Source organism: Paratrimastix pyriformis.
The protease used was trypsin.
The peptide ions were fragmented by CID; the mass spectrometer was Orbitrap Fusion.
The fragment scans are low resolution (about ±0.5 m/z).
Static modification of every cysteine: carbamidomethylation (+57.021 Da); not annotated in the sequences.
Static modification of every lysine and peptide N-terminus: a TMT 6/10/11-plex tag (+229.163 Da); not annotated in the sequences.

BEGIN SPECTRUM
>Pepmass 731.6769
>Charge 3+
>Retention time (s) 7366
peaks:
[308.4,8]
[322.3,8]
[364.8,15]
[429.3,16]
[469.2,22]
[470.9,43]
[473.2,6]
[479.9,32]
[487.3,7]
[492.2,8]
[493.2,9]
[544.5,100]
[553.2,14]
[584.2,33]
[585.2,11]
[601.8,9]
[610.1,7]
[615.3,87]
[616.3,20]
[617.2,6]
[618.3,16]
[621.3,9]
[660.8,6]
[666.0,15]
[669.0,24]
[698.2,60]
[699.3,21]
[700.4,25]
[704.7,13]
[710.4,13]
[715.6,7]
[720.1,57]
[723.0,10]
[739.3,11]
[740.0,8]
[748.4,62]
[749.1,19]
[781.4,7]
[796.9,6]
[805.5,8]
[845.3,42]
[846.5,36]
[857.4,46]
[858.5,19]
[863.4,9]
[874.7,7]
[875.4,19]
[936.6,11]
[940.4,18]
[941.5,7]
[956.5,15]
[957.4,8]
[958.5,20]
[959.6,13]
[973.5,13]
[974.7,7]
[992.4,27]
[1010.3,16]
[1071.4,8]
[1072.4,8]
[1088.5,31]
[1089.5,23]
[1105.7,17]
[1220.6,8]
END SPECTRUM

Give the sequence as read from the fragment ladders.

In neutral form, the 3+ precursor at m/z 731.6769 has a mass of 2192.009 Da.

From a start of water plus a proton (19.018), the y ions read from the C-terminal end:
y2 322.3: +303.3 = a mass that would fit F + R, or M(+15.99) + R
y3 469.2: +146.9 = F
y4 584.2: +115.0 = D
y5 698.2: +114.0 = N
y6 845.3: +147.1 = F
y7 973.5: +128.2 = Q
y8 1088.5: +115.0 = D
Interval from the last y ion to the full peptide (MH+): 1104.5 = a gap of unknown composition

The b ladder begins at 1.007 (a proton) and is read from the N-terminus:
b2 473.2: +472.2 = a mass that would fit D + Q, or E + N, or G + W, or R + S, after taking off the terminal +229.16
b4 615.3: +142.1 = a gap consistent with A + A
b6 857.4: +242.1 = a mass that would fit E + L/I, or N + Q
b7 958.5: +101.1 = T
b8 1105.7: +147.2 = F
b9 1220.6: +114.9 = D

Reading, N- to C-terminus: {472.2}{142.1}{242.1}TFDQFNDF{303.3} (unresolved stretches are given as masses).

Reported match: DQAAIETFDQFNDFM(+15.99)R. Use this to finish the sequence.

(+229.16)-DQ weighs 472.248, for the gap of 472.2.
AA weighs 142.074, for the gap of 142.1.
IE weighs 242.127, for the gap of 242.1.
M(+15.99)R weighs 303.137, for the gap of 303.3.
The peptide's calculated mass is 2192.005 Da.

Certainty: secure
Explained peaks:
b8-H2O^2 or y8^2: 544.5
b4: 615.3
b11^2: 748.4
y5: 698.2
b6: 857.4
y6: 845.3
y4: 584.2
b7^2: 479.9
y8: 1088.5
a5: 700.4
y10^2: 669.0
y8 M+1: 1089.5
y3: 469.2
y5 M+1: 699.3
b4 M+1: 616.3
b7: 958.5
b6 M+1: 858.5
b7-H2O: 940.4
b8: 1105.7
b6^2: 429.3
y9^2: 618.3
b10-H2O^2: 666.0
b8^2: 553.2
b7 M+1: 959.6
y7: 973.5
b5-H2O: 710.4
y4 M+1: 585.2
b14^2: 936.6
b11-H2O^2: 739.3
b13^2: 863.4
b9-H2O^2: 601.8
y2: 322.3
y8-NH3: 1071.4
b12^2: 805.5
b9: 1220.6
y7^2: 487.3
y7 M+1: 974.7
b2: 473.2